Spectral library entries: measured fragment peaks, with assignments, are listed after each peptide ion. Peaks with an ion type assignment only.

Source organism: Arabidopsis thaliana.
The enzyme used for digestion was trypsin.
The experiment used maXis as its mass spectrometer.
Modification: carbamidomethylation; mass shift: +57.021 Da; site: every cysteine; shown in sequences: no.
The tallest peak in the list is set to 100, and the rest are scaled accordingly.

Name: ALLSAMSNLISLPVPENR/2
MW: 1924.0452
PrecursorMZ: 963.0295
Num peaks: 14
289.162 8 y2+
515.258 100 y4+
711.378 95 y6+
824.460 23 y7+
884.457 10 b9-NH3+
901.483 26 b9+
911.494 59 y8+
997.540 10 b10-NH3+
1014.562 22 b10+
1101.599 6 b11+
1196.665 19 b12-H2O+
1338.745 13 y12+
1410.802 5 b14+
1469.779 12 y13+
P(correct): 99%